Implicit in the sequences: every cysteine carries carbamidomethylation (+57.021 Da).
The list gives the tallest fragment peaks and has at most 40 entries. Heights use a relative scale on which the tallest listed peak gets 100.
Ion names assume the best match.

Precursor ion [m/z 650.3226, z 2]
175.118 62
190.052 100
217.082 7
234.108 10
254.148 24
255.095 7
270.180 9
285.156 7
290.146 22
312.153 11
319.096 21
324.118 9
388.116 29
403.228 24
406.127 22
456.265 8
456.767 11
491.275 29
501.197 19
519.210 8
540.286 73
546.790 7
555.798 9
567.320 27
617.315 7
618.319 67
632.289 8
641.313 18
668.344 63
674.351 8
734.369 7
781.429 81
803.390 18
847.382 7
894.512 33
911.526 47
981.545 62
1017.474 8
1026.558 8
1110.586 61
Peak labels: 175.118 -> y1 | 190.052 -> b1 | 217.082 -> int(ES) | 255.095 -> b2-CH4SO | 290.146 -> y2 | 319.096 -> b2 | 388.116 -> b3-H2O | 403.228 -> y3 | 406.127 -> b3 | 491.275 -> y8++ | 501.197 -> b4-H2O | 519.210 -> b4 | 540.286 -> y4 | 546.790 -> y9-H2O++ | 555.798 -> y9++ | 618.319 -> p-CH4SO++ | 632.289 -> b5 | 641.313 -> p-H2O++ | 668.344 -> y5 | 781.429 -> y6 | 894.512 -> y7 | 981.545 -> y8 | 1110.586 -> y9
Peptide: (ac)-M(ox)ESLLQHLDR
Assignment confidence: confident
PTMs: acetylation on the N-terminus and oxidation on M1 | Intensity explained: 79% | Source protein: Fanconi anemia group F protein (FANCF, Q9NPI8) | Species: Homo sapiens | Order taken from the database: none

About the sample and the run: Sample source (organism): Homo sapiens. Enzymatic digestion was performed using trypsin. Fragmented by HCD.